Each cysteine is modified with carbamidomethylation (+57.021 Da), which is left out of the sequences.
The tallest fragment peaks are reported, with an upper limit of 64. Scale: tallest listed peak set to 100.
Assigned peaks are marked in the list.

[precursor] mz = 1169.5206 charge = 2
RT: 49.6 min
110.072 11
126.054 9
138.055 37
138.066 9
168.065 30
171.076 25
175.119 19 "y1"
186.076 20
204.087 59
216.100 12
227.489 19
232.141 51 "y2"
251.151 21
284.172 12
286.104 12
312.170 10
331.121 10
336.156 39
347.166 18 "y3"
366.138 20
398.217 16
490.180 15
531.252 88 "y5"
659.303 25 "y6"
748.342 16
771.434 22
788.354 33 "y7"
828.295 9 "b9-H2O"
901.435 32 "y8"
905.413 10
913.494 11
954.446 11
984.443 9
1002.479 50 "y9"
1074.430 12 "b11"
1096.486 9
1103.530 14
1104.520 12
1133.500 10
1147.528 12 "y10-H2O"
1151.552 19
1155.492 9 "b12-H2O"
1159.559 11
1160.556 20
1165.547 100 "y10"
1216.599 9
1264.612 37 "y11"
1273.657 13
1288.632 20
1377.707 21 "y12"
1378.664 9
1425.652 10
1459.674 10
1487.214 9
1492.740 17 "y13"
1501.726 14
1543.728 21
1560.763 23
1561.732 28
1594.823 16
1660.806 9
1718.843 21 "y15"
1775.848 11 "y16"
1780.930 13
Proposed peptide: GTDSDSGPEDLVYTLEQPSN(deam)GR
Probability: 99%
Other candidates: none
Molecular formula: C96H148N26O42
Monoisotopic mass: 2337.0244 Da
Error: +0.9 ppm
Matched intensity: 43%
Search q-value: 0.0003
Protein: Chondroitin sulfate proteoglycan 4 (CSPG4, F1MY84)
Taxon: Bos taurus
Observed mass: 2337.027 Da
Stretches of unproven order: G1-S6, P8-E9, P18-S19

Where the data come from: Taxonomy: Bos taurus. The digesting enzyme was trypsin. MS/MS on Q Exactive HF, fragmentation by HCD.